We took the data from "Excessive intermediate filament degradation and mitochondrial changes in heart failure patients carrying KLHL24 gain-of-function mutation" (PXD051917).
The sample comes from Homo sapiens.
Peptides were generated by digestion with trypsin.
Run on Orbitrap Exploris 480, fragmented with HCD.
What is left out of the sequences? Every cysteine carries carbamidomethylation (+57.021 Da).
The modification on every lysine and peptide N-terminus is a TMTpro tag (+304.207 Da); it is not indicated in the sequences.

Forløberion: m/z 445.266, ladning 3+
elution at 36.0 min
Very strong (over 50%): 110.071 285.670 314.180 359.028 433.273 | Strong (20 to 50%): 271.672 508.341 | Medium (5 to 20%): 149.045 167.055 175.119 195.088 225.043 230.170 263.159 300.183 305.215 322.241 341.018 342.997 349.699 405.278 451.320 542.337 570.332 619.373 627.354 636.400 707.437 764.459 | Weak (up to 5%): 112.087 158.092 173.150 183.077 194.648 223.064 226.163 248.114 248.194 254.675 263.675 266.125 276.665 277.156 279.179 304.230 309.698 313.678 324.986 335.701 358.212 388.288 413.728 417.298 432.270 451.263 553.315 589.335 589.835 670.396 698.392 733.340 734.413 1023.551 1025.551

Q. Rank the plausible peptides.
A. QHGAQGK - 0.99

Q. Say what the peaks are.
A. 110.07 imm H; 195.09 internal HG; 226.16 y1 2+; 254.68 y2 2+; 266.13 internal HGA; 276.67 b2-H2O 2+; 277.16 b2-NH3 2+; 285.67 b2 2+; 305.22 intact tag; 314.18 b3 2+; 349.70 b4 2+; 405.28 a1; 413.73 b5 2+; 433.27 b1; 451.26 y6 2+; 451.32 y1; 508.34 y2; 542.34 a2; 570.33 b2; 619.37 y3-NH3; 627.35 b3; 636.40 y3; 670.40 a4; 698.39 b4; 707.44 y4; 764.46 y5

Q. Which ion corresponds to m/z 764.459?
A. m/z 764.459: y5, the last 5 residues (GAQGK), charge 1+.

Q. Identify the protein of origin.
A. Endoplasmic reticulum metallopeptidase 1 (ERMP1, Q7Z2K6), residues 573 to 579.

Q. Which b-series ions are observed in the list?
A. b1, b2, b3, b4 and b5.

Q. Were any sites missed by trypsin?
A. Zero.